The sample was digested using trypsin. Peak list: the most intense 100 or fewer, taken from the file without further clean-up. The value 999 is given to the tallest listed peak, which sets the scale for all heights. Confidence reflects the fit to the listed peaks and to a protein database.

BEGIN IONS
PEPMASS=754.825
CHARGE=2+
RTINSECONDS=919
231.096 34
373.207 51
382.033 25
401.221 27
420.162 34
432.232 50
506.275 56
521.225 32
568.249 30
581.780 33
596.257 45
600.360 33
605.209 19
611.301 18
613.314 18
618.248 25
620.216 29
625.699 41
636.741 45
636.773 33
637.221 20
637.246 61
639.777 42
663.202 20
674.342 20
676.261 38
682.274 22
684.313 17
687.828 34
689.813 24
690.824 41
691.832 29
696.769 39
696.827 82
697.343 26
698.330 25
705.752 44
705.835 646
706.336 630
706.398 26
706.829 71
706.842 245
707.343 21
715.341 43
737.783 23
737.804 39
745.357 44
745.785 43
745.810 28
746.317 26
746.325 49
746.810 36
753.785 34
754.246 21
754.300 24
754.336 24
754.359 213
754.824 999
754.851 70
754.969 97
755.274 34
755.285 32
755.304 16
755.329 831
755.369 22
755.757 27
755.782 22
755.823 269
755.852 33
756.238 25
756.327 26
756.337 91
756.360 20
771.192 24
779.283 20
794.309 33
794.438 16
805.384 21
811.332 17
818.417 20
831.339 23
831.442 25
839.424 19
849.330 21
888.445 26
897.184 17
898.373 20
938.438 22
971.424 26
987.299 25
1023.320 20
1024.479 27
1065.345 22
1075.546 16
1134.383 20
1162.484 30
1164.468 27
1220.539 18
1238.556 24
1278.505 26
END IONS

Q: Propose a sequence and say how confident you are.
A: TESGYGSESS(ph)LRR (good, 90%); or TESGYGSES(ph)SLRR (speculative, 10%)
These differ only in where the modification sits.

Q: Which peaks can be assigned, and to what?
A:
* 231.10 = b2
* 596.26 = y10^2
* 600.36 = y5-98
* 611.30 = y4
* 639.78 = y11^2
* 682.27 = b7
* 698.33 = y5
* 705.84 = parent-98^2
* 706.34 = parent-98^2 isotope
* 706.84 = parent-98^2 2nd isotope
* 707.34 = parent-98^2 3rd isotope
* 745.81 = parent-18^2
* 746.32 = parent-18^2 isotope
* 754.82 = parent^2
* 971.42 = y8
* 1065.35 = b10

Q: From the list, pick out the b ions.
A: b2, b7 and b10.

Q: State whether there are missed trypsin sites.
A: 1 found, after R12.

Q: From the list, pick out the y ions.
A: y4, y5, y8, y10 and y11.